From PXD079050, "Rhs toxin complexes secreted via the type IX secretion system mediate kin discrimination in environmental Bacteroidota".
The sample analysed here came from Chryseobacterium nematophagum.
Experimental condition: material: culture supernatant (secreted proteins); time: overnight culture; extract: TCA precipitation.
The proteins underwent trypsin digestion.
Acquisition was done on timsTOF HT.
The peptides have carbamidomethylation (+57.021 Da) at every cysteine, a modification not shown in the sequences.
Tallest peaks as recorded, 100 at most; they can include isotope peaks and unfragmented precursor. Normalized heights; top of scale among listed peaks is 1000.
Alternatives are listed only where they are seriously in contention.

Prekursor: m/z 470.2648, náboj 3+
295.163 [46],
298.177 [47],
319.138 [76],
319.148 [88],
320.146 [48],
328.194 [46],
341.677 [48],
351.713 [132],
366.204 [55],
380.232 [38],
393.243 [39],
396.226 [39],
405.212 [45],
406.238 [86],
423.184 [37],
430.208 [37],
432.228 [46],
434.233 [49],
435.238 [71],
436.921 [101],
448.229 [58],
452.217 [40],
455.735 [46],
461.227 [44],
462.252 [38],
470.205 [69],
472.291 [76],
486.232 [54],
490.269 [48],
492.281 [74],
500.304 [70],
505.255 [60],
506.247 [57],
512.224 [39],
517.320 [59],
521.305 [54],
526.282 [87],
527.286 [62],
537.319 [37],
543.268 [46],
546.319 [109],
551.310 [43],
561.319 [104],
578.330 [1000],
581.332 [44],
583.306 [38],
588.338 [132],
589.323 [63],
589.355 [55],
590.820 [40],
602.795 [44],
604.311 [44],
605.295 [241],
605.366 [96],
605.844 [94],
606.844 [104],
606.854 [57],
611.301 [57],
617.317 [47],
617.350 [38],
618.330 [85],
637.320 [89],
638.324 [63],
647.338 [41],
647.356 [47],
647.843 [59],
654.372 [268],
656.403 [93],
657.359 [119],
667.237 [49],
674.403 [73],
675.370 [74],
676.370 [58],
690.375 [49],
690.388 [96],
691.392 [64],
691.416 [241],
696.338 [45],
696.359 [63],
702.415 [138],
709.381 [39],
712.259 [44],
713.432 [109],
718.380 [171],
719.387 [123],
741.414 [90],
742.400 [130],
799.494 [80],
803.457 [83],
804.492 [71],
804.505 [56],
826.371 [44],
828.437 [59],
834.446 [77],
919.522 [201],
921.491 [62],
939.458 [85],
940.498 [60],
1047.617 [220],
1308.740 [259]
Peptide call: TPYKDLLGFNIK - 0.99
Mods: none
Molecular formula: C67H105N15O18
Precursor mass error: -2.6 ppm
Bond coverage: 8 of 11
Neutral mass: 1407.773 Da
Stretches of unproven order: F9-K12
Peak identities:
- y5, 578.33
- y11++, 654.37
- b5, 605.30
- y6, 691.42
- y9, 1047.62
- y8, 919.52
- b6, 718.38
- b6 M+1, 719.39
- y10++, 605.84
- int. GFN, 319.14
- y7, 804.49
- y4, 521.31
- b4, 490.27
- int. LGFN, 432.23